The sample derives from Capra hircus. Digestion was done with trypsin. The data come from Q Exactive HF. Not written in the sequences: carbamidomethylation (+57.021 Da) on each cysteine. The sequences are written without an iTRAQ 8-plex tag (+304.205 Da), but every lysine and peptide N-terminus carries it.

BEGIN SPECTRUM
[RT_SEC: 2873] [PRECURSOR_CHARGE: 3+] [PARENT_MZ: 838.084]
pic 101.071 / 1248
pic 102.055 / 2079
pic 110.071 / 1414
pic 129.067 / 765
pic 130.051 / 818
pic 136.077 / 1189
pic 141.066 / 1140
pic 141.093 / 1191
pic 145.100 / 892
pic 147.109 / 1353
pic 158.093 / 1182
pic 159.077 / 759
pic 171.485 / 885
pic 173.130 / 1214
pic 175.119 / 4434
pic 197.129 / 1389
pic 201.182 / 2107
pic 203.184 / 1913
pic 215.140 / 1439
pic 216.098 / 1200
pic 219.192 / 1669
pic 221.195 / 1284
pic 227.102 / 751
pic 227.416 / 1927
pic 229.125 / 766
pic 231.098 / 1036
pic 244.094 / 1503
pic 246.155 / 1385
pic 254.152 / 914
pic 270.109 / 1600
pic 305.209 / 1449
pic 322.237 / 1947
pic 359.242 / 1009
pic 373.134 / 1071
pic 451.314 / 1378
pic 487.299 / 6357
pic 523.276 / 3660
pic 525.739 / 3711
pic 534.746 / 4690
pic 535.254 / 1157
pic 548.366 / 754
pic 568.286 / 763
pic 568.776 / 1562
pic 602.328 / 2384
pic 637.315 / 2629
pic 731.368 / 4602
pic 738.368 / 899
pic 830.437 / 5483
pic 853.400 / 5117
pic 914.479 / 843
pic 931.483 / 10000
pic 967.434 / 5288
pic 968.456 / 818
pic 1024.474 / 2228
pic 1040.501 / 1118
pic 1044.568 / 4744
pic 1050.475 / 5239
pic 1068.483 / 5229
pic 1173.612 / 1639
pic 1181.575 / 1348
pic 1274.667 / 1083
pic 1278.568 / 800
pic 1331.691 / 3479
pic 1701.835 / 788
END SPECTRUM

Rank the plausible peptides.
W(+31.99)NTDNTLGTEITVEDQLAR
Reliability: good, 90%

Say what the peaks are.
101.071: immonium Q
102.055: immonium E
141.066: int(GT-H2O)
158.093: y1-NH3
159.077: int(GT)
175.119: y1
197.129: int(TL-H2O)
215.140: int(TL)
216.098: int(NT)
229.125: y2-NH3
231.098: int(TE)
244.094: int(DQ)
246.155: y2
359.242: y3
373.134: int(EDQ)
487.299: y4
523.276: b1
602.328: y5
637.315: b2
731.368: y6
738.368: b3
830.437: y7
853.400: b4
931.483: y8
967.434: b5
1040.501: a6
1044.568: y9
1050.475: b6-H2O
1068.483: b6
1173.612: y10
1181.575: b7
1274.667: y11
1331.691: y12

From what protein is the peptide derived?
Non-selective voltage-gated ion channel VDAC1 (A0A8C2PC38), residues 103 to 121 (not unique: other genes encoding it, 5).

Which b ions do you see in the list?
b1, b2, b3, b4, b5, b6 and b7.

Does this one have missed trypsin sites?
The peptide contains none.